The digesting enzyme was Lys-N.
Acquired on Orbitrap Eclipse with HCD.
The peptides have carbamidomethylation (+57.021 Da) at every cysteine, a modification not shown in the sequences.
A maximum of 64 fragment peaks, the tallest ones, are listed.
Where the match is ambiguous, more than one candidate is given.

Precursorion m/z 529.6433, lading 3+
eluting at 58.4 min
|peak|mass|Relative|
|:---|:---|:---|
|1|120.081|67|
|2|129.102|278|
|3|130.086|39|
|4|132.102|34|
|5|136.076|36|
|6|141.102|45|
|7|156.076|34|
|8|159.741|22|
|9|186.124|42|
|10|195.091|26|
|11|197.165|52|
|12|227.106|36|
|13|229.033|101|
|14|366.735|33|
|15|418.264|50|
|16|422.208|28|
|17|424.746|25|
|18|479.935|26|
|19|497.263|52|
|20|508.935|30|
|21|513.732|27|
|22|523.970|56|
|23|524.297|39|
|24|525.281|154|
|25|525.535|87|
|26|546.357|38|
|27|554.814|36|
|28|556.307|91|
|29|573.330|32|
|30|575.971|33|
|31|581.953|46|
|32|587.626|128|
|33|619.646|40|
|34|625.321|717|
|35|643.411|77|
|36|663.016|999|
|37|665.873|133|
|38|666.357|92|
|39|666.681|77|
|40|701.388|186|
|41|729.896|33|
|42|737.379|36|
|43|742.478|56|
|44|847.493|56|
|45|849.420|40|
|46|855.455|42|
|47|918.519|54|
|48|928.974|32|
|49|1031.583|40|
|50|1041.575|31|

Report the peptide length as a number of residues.
Number of residues: 15.

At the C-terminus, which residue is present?
K, lysine.

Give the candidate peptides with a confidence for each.
KGIQEIADSVKALSK [very strong]

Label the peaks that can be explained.
y1-H2O 129.102, y1-NH3 130.086, b3-H2O++ 141.102, b2 186.124, y7++ 366.735, y4 418.264, precursor-NH3+++ 523.970, y5 546.357, b5 556.307, y13++ 701.388, y8 847.493, b8 855.455, y9 918.519, b10 1041.575

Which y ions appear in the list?
y4, y5, y7, y8, y9 and y13.

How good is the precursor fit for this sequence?
theoretical_mz=529.6419; error=+2.6 ppm.

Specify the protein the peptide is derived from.
Pyruvate dehydrogenase protein X component, mitochondrial (PDHX, O00330), residues 384 to 398.

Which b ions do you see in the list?
b2, b5, b8 and b10.